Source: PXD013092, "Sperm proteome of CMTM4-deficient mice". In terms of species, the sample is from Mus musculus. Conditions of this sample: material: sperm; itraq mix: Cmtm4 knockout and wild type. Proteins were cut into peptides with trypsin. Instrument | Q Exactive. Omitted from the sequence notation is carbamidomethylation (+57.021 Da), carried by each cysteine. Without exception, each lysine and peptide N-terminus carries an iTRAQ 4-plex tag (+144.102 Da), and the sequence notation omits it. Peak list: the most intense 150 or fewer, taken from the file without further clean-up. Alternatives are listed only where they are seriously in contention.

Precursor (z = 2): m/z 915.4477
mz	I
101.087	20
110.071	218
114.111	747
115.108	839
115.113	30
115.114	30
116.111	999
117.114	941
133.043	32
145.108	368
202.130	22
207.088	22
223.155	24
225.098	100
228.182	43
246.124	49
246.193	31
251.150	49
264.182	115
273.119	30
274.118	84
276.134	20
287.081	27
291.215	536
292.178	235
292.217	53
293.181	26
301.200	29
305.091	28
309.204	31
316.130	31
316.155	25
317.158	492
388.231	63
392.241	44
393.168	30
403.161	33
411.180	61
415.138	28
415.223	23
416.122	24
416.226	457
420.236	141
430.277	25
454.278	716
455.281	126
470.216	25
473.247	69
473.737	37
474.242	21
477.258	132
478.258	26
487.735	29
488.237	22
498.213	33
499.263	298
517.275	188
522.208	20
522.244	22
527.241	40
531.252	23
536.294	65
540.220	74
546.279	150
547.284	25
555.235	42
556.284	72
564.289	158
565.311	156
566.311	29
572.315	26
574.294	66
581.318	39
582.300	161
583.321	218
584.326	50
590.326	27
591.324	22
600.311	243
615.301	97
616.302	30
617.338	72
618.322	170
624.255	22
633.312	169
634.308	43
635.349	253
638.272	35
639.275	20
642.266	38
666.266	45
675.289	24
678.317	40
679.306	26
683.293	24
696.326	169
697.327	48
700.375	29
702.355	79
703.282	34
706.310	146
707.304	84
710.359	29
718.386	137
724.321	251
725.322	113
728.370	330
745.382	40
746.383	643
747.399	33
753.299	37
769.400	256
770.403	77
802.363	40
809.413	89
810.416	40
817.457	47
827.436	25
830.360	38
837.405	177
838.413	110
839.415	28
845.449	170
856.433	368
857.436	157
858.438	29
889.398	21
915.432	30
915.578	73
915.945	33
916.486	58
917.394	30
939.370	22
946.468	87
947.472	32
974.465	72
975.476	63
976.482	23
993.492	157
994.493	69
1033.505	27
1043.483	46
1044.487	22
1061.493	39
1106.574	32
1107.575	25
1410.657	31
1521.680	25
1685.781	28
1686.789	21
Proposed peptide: FQGSCLHSWEYK
How sure: 0.99
Other contenders: none close
Modifications: only the fixed ones | Theoretical neutral mass: 1828.8810 Da | Error: -0.1 ppm | Protein match: Flavin-containing monooxygenase (Gm4846, B2RWH8) | Protein positions: 167-178 | Order taken from the database: none
Ion assignments: 116.111 is tag reporter; 117.114 is tag reporter; 115.108 is tag reporter; 114.111 is tag reporter; 454.278 is y2; 291.215 is y1; 856.433 is y5; 145.108 is whole tag; 769.400 is y4; 724.321 is b5; 292.178 is b1; 110.071 is imm H; 583.321 is y3; 837.405 is b6; 696.326 is a5; 564.289 is b4; 993.492 is y6; 857.436 is y5 13C; 565.311 is y3-H2O; 546.279 is b4-H2O; 706.310 is b5-H2O; 420.236 is b2; 477.258 is b3; 455.281 is y2 13C; 264.182 is a1; 725.322 is b5 13C; 838.413 is b6 13C; 809.413 is a6; 946.468 is a7; 770.403 is y4 13C; 540.220 is HSWE internal; 974.465 is b7; 994.493 is y6 13C; 536.294 is a4; 975.476 is b7 13C; 411.180 is CLH internal; 292.217 is y1 13C; 584.326 is y3 13C; 697.327 is a5 13C; 1043.483 is b8-H2O; 392.241 is a2; 810.416 is a6 13C; 1061.493 is b8; 403.161 is SWE internal; 498.213 is SCLH internal; 1106.574 is y7; 133.043 is imm C(cam); 947.472 is a7 13C; 1410.657 is y10; 115.113 is tag reporter; 115.114 is tag reporter; 273.119 is QGS internal; 858.438 is y5 13C2; 566.311 is y3-H2O 13C; 487.735 is b7²⁺; 305.091 is GSC internal; 839.415 is b6 13C2; 1033.505 is a8; 287.081 is GSC-H2O internal; 293.181 is b1 13C; 478.258 is b3 13C; 1521.680 is b11-H2O; 547.284 is b4-H2O 13C; 1107.575 is y7 13C; 976.482 is b7 13C2; 531.252 is b8²⁺; 1044.487 is b8-H2O 13C; 522.244 is b8-H2O²⁺; 488.237 is b7²⁺ 13C